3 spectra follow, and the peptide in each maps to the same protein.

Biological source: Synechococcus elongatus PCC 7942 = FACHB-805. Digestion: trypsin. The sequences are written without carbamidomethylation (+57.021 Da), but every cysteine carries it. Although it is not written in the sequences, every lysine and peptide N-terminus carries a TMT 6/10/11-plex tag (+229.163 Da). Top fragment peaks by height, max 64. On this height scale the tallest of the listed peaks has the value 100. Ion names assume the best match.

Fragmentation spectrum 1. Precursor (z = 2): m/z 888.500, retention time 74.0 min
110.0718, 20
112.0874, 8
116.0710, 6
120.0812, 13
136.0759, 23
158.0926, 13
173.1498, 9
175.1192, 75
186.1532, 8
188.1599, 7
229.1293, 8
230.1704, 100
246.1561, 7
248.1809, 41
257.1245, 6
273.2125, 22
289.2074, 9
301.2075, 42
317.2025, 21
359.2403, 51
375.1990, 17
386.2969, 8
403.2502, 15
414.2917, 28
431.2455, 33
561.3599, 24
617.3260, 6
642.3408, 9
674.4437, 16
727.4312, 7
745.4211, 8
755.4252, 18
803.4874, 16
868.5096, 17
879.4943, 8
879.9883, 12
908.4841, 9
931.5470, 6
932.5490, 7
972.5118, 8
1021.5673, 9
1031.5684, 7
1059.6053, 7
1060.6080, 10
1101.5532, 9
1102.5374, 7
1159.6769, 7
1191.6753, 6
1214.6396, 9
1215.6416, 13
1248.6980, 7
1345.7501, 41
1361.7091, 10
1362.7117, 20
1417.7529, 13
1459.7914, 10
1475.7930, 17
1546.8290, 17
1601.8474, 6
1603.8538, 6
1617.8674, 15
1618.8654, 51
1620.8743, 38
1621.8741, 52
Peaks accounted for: 175.1192 -> y1 +R, 246.1561 -> y2 +A, 359.2403 -> y3 +I, 745.4211 -> y7, 908.4841 -> y8 +Y, 1021.5673 -> y9 +L, 1191.6753 -> y11 +GL, 1248.6980 -> y12 +G, 1345.7501 -> y13 +P, 1459.7914 -> y14 +N, 317.2025 -> b1 +S, 431.2455 -> b2 +N, 642.3408 -> b5 +PGG, 755.4252 -> b6 +L, 868.5096 -> b7 +L, 1031.5684 -> b8 +Y, 1417.7529 -> b12, 158.0926 -> y1-NH3, 229.1293 -> y2-NH3, 289.2074 -> a1, 403.2502 -> a2, 727.4312 -> a6, 879.4943 -> prec-H2O²⁺, 879.9883 -> prec-NH3²⁺, 112.0874 -> imm R-NH3, 136.0759 -> imm Y, 230.1704 -> intact tag
Possible sequences: {"SNPGGLLYASIDIAR": "very strong"}

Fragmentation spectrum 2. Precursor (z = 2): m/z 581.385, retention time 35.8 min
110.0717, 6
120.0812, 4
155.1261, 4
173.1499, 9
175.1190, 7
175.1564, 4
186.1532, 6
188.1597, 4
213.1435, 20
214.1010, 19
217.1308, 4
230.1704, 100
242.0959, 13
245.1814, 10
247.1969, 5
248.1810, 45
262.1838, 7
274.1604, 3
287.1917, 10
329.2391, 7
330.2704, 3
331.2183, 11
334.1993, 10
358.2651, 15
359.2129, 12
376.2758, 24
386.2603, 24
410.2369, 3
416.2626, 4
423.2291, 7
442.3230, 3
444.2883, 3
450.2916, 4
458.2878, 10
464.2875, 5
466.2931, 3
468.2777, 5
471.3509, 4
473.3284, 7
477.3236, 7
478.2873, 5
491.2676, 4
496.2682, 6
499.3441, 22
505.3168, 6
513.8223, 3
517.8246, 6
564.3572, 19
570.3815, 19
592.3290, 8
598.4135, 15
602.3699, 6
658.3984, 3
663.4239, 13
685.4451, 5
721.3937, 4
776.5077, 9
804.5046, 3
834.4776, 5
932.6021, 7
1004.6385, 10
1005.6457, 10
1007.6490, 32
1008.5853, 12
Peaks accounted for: 376.2758 -> y1 +K, 477.3236 -> y2 +T, 564.3572 -> y3 +S, 663.4239 -> y4 +V, 776.5077 -> y5 +I, 287.1917 -> b1 +G, 386.2603 -> b2 +V, 499.3441 -> b3 +I, 598.4135 -> b4 +V, 685.4451 -> b5 +S, 358.2651 -> a2, 471.3509 -> a3, 230.1704 -> intact tag
Possible sequences: {"GVIVSTK": "very strong"}

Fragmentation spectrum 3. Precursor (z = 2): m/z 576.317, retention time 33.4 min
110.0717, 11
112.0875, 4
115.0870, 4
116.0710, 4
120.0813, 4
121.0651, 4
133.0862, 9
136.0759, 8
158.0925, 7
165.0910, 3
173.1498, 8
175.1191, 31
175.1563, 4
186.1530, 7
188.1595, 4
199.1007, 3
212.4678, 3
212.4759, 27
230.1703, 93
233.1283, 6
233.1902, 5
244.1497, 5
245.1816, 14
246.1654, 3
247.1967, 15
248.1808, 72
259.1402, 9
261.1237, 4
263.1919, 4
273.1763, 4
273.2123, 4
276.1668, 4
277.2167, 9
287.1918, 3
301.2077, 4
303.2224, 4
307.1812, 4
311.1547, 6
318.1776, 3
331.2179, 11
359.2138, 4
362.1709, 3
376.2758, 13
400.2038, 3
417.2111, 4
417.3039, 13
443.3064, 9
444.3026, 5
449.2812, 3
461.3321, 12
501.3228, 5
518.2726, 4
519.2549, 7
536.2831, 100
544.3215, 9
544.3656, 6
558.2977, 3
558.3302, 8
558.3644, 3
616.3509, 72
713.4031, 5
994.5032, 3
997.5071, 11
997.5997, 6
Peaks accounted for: 175.1191 -> y1 +R, 276.1668 -> y2 +T, 536.2831 -> y4 +PY, 331.2179 -> b1 +T, 444.3026 -> b2 +L, 501.3228 -> b3 +G, 616.3509 -> b4 +D, 713.4031 -> b5 +P, 158.0925 -> y1-NH3, 259.1402 -> y2-NH3, 518.2726 -> y4-H2O, 519.2549 -> y4-NH3, 303.2224 -> a1, 362.1709 -> internal-PYT, 112.0875 -> imm R-NH3, 136.0759 -> imm Y, 230.1703 -> intact tag
Possible sequences: {"TLGDPYTR": "very strong"}

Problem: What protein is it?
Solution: Carboxyl-terminal-processing protease (Synpcc7942_0712, Q31QC5).

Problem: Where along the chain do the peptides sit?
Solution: TLGDPYTR (95-102), SNPGGLLYASIDIAR (260-274), GVIVSTK (280-286).

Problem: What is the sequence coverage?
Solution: The peptides cover 30 of the 425 residues, i.e. 7%.